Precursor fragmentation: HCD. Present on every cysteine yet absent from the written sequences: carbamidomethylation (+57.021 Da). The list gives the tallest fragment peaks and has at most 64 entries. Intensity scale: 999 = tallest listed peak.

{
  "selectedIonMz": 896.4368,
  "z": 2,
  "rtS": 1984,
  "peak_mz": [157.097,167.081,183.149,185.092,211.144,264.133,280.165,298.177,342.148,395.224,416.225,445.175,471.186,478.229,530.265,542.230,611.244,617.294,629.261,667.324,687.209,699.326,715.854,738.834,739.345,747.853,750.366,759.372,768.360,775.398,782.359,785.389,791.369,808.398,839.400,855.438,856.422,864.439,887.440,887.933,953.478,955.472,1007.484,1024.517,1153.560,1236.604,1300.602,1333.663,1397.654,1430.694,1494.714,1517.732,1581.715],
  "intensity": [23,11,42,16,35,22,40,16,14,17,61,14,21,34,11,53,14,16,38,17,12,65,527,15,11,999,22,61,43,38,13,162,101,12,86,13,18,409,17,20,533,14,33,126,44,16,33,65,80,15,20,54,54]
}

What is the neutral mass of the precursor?
Neutral mass: 1790.859 Da; formula: (m/z − 1.00728) × 2.

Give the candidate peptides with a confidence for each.
1. LPSPPM(+15.99)EAPAPASNPSGR (prob. 0.99)

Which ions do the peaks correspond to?
416.225 -> y4, 530.265 -> y5, 617.294 -> y6, 785.389 -> y8, 856.422 -> y9, 953.478 -> y10, 1024.517 -> y11, 1153.560 -> y12, 1300.602 -> y13, 1397.654 -> y14, 699.326 -> y14^2, 1494.714 -> y15, 747.853 -> y15^2, 1581.715 -> y16, 791.369 -> y16^2, 211.144 -> b2, 298.177 -> b3, 395.224 -> b4, 768.360 -> b7, 839.400 -> b8, 1007.484 -> b10, 1236.604 -> y13-CH4SO, 667.324 -> y14-CH4SO^2, 1430.694 -> y15-CH4SO, 715.854 -> y15-CH4SO^2, 739.345 -> y15-NH3^2, 1517.732 -> y16-CH4SO, 759.372 -> y16-CH4SO^2, 782.359 -> y16-H2O^2, 280.165 -> b3-H2O, 775.398 -> b8-CH4SO, 183.149 -> a2, 864.439 -> prec-CH4SO^2, 887.440 -> prec-H2O^2, 887.933 -> prec-NH3^2, 157.097 -> PS-CO internal, 167.081 -> PS-H2O internal, 185.092 -> PS internal, 342.148 -> PPM(+15.99) internal, 445.175 -> PM(+15.99)EA internal, 542.230 -> PPM(+15.99)EA internal